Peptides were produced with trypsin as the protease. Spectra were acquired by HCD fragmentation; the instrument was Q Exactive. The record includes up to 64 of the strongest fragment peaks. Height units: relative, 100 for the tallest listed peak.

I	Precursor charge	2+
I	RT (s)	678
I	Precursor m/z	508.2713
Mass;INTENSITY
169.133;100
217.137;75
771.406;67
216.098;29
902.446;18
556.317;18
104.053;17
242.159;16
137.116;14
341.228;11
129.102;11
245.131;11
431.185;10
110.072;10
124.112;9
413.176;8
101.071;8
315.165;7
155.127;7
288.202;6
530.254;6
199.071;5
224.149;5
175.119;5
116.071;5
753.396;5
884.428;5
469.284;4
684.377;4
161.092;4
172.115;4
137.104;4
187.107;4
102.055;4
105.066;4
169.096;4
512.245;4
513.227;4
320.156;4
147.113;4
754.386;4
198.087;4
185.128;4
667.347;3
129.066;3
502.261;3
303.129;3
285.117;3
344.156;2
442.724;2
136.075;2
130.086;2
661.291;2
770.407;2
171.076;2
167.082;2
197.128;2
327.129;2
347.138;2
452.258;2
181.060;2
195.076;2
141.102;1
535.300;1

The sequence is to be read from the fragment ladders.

The neutral mass calculated from the precursor m/z 508.2713 and charge 2+ is 1014.528 Da.

In the y series, reading runs from the C-terminus and begins at water plus a proton (19.018):
y1 155.127: +136.109 = K(+8.01)
y2 242.159: +87.032 = S
y3 341.228: +99.069 = V
y4 469.284: +128.056 = Q
y5 556.317: +87.033 = S
y6 684.377: +128.060 = Q
y7 771.406: +87.029 = S
y8 902.446: +131.040 = M
Intact peptide (MH+) less the final y ion: 113.09 = L/I

The peptide that matches is IMSQSQVSK(+8.01), with a calculated mass of 1014.526 Da. Caveat: nothing in these steps tells L from I.

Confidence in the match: confident
Identified fragments: imm. Q at 101.071 | imm. M at 104.053 | y1-18 at 137.116 | y1 at 155.127 | int(VS-18) at 169.096 | int(VS) at 187.107 | int(SQ-18) at 198.087 | int(SQ) at 216.098 | a2 at 217.137 | y2-18 at 224.149 | y2 at 242.159 | b2 at 245.131 | int(SQS-18) at 285.117 | int(SQS) at 303.129 | int(SQV) at 315.165 | y3 at 341.228 | int(QSQ) at 344.156 | int(MSQ) at 347.138 | int(SQSQ) at 431.185 | y8-18^2 at 442.724 | y4-17 at 452.258 | y4 at 469.284 | y5 at 556.317 | y6-17 at 667.347 | y6 at 684.377 | y7-18 at 753.396 | y7-17 at 754.386 | y7 at 771.406 | y8-18 at 884.428 | y8 at 902.446